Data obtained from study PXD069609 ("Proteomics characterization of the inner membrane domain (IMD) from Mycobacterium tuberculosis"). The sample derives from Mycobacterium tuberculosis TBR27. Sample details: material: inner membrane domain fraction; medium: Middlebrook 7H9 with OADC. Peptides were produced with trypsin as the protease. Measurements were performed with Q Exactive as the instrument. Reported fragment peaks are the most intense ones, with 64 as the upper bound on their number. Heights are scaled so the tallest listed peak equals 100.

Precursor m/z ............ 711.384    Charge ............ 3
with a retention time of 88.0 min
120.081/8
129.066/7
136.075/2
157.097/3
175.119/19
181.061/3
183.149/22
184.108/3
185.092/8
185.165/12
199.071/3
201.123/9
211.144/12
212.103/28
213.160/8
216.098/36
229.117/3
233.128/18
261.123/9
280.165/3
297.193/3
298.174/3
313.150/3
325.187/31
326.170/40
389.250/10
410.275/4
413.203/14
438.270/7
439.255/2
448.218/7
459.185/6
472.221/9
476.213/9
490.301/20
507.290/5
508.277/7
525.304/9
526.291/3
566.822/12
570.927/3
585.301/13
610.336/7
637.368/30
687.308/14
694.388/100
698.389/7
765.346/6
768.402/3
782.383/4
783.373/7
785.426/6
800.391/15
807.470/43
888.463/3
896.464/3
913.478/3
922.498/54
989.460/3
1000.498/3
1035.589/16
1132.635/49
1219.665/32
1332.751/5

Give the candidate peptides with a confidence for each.
TNPYPNLLSPLDLGFTTLR
Probability: 99%

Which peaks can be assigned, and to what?
175.119 y1
389.250 y3
490.301 y4
637.368 y5
694.388 y6
807.470 y7
922.498 y8
1035.589 y9
1132.635 y10
566.822 y10++
1219.665 y11
610.336 y11++
1332.751 y12
216.098 b2
313.150 b3
476.213 b4
687.308 b6
800.391 b7
913.478 b8
199.071 b2-NH3
459.185 b4-NH3
782.383 b7-H2O
783.373 b7-NH3
448.218 a4
157.097 int. SP-CO
183.149 int. PL-CO
184.108 int. NP-CO
185.092 int. SP
201.123 int. LS
211.144 int. PL
212.103 int. NP
229.117 int. LD
233.128 int. PY-CO
261.123 int. PY
280.165 int. LSP-H2O
298.174 int. LSP
325.187 int. PNL
326.170 int. PLD
413.203 int. SPLD
438.270 int. PNLL
439.255 int. PLDL
472.221 int. NPYP
525.304 int. PNLLS
585.301 int. PYPNL
698.389 int. PYPNLL
120.081 F immonium
136.075 Y immonium

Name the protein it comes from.
NADPH dependent 2,4-dienoyl-CoA reductase FadH (fadH, A0A2I7W5U3), residues 2 to 20; number of other genes with the same peptide: 1.

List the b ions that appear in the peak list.
b2, b3, b4, b6, b7 and b8.

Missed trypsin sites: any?
Zero missed sites.